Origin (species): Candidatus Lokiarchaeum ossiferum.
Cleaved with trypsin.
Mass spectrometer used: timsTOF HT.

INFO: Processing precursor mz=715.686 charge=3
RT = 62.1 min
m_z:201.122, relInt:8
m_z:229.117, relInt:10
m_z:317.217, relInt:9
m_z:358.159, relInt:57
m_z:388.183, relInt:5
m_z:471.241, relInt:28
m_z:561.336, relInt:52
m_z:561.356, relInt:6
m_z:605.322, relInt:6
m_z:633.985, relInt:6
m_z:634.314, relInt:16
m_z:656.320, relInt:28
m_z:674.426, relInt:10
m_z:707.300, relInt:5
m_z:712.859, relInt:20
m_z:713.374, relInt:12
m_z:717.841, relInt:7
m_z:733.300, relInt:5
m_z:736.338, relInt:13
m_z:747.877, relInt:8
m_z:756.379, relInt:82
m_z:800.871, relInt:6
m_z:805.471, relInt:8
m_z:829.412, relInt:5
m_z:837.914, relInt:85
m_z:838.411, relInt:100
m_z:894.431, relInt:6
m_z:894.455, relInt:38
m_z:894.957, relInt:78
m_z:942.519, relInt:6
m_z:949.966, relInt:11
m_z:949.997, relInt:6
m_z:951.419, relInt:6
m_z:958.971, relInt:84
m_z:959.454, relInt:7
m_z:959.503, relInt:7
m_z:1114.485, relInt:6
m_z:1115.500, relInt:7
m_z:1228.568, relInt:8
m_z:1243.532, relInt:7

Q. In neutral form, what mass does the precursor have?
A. That works out to 2144.036 Da: (m/z − 1.00728) × 3.

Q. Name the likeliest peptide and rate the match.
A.
  DIELYSLCEHHMLPFIGK | 0.99

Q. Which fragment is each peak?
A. 201.122 a2, 229.117 b2, 317.217 y3, 358.159 b3, 471.241 b4, 561.336 y5, 634.314 b5, 656.320 y11^2+, 674.426 y6, 712.859 y12^2+, 747.877 y13-17^2+, 756.379 y13^2+, 805.471 y7, 829.412 y14-17^2+, 837.914 y14^2+, 838.411 y14^2+ 13C, 894.455 y15^2+, 894.957 y15^2+ 13C, 942.519 y8, 949.966 y16-18^2+, 958.971 y16^2+

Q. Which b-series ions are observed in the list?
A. b2, b3, b4 and b5.